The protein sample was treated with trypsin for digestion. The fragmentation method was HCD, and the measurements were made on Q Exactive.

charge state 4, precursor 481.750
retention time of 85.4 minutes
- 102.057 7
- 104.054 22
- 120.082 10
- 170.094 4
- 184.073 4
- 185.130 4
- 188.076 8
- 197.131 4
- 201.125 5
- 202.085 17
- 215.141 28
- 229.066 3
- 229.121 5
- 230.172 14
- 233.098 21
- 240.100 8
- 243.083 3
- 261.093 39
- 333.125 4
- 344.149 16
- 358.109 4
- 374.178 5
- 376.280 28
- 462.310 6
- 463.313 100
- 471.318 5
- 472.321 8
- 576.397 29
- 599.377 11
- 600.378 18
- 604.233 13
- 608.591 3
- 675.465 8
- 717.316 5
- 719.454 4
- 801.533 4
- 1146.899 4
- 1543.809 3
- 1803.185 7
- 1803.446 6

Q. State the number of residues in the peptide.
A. A total of 15 residues.

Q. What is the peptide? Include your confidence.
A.
* MEIDDLASNMEVISK(+229.16)	confident

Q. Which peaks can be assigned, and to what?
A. y2 = 463.313, b2 = 261.093, y3 = 576.397, y1 = 376.280, imm M = 104.054, a2 = 233.098, int. SN = 202.085, int. IDD = 344.149, intact tag = 230.172, b5 = 604.233, y4 = 675.465, imm E = 102.057, int. IS = 201.125, int. ID = 229.121, b6 = 717.316, b3 = 374.178, int. SNM = 333.125, int. SN-18 = 184.073, int. LA = 185.130, b2-18 = 243.083

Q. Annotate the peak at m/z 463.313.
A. You are looking at y2 at m/z 463.313, which corresponds to the last 2 residues (SK), charge 1+.

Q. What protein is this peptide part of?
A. Myosin-1 (Myh1, Q5SX40, Mus musculus), residues 1233 to 1247.